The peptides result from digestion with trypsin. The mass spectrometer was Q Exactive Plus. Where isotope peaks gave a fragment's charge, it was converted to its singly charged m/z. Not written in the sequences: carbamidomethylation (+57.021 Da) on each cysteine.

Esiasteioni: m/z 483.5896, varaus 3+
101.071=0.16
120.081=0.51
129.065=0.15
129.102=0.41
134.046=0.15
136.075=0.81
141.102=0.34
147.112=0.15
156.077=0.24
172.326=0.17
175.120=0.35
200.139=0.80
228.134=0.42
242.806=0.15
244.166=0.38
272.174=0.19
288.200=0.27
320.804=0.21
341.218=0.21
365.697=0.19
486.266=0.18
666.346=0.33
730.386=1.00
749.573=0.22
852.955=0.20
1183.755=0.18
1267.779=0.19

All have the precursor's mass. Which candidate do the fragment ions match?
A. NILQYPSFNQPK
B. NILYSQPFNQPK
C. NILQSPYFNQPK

NILYSQPFNQPK, labeled B.

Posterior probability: 99%
Assignments: 101.071: Imm-Q | 120.081: Imm-F | 129.102: y_1-H2O | 136.075: Imm-Y | 147.112: y_1 | 200.139: a_2 | 228.134: b_2 | 244.166: y_2 | 341.218: b_3 | 365.697: y_6++ | 486.266: y_4 | 730.386: y_6